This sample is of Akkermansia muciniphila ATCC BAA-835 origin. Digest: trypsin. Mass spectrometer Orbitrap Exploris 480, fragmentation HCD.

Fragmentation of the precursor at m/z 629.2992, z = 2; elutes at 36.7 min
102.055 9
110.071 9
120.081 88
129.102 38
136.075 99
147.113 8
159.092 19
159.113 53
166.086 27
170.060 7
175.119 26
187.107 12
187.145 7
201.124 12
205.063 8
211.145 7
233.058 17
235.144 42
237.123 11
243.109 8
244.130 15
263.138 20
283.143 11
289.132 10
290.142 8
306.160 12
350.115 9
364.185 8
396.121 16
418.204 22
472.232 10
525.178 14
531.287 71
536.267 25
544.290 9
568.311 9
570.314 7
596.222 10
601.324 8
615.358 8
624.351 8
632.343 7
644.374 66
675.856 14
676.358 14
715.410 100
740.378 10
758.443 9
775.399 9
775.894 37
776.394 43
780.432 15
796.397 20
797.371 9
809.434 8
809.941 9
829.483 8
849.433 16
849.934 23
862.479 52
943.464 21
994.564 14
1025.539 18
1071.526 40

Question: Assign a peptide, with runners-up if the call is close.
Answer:
1) ECYFAILQDR - near certain, 99%

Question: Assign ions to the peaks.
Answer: 102.055 (a(1)+), 120.081 (immonium F), 136.075 (immonium Y), 175.119 (y(1)+), 205.063 (a(2)+), 233.058 (b(2)+), 290.142 (y(2)+), 396.121 (b(3)+), 418.204 (y(3)+), 525.178 (b(4)-H2O+), 531.287 (y(4)+), 596.222 (b(5)-H2O+), 644.374 (y(5)+), 715.410 (y(6)+), 862.479 (y(7)+), 1025.539 (y(8)+)

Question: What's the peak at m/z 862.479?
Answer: The peak at m/z 862.479 comes from y(7)+, that is, the last 7 residues (FAILQDR), charge 1+.

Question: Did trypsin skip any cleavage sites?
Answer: No.

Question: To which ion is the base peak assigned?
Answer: Identity of m/z 715.410: y(6)+ - the last 6 residues (AILQDR), charge 1+.

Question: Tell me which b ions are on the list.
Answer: b2 and b3.